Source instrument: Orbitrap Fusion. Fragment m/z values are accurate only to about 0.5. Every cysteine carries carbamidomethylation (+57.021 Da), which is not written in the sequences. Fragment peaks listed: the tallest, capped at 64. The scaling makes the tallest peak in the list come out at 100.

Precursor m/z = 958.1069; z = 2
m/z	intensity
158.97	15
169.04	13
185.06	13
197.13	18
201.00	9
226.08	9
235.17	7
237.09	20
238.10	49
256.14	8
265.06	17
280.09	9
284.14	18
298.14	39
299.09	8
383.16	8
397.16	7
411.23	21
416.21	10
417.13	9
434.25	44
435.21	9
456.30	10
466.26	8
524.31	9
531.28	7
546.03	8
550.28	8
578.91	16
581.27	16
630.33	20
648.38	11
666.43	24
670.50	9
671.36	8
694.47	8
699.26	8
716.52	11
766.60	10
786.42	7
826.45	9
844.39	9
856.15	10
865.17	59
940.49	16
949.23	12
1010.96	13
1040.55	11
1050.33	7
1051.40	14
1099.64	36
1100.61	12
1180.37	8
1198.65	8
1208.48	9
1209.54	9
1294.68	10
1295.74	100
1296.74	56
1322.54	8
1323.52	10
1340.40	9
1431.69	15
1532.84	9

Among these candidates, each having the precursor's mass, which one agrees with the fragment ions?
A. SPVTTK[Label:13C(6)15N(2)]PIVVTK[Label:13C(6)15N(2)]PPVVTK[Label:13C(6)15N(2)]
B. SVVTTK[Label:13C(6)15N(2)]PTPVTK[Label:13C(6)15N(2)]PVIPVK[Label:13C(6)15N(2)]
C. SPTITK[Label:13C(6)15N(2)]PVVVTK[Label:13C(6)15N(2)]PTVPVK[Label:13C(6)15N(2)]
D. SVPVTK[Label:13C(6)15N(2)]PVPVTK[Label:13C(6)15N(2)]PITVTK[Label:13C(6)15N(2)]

SVPVTK[Label:13C(6)15N(2)]PVPVTK[Label:13C(6)15N(2)]PITVTK[Label:13C(6)15N(2)] (D).

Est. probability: 99%
Peak annotations: 1295.74 = y12, 865.17 = y16 2+, 1296.74 = y12 isotope, 238.10 = y2-H2O, 1099.64 = y10, 666.43 = y6, 284.14 = b3, 158.97 = a2, 169.04 = b2-H2O, 949.23 = prec-H2O 2+, 1100.61 = y10 isotope, 716.52 = y13 2+, 648.38 = y6-H2O or y12 2+, 856.15 = y16-H2O 2+, 456.30 = y4, 1532.84 = y14, 1198.65 = y11, 550.28 = y10 2+, 383.16 = b4, 466.26 = b5-H2O, 699.26 = b7-H2O